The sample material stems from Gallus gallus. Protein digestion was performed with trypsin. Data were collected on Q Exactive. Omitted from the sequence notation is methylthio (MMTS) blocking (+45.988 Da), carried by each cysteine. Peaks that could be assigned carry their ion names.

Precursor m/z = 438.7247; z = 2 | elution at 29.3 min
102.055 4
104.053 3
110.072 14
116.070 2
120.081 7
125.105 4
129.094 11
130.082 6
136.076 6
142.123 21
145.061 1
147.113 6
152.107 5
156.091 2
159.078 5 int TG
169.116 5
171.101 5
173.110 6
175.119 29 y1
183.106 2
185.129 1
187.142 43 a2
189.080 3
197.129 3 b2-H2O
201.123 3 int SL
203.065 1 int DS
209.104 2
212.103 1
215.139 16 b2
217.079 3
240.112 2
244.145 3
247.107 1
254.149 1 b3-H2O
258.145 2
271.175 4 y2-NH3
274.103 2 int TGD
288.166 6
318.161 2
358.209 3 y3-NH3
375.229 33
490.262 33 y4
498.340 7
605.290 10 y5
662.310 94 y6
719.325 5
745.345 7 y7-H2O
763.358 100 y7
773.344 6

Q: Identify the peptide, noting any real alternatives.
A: ITGDDSLR
Confidence: near certain

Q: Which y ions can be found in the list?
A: y1, y4, y5, y6 and y7.

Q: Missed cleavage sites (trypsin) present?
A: Missed cleavages: none.

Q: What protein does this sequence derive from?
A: CgABP260 (Q90WF0), residues 1887 to 1894; it is shared, with other genes numbering 2.

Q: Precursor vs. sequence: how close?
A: The m/z calculates to 438.7247, so the error is 0.0 ppm.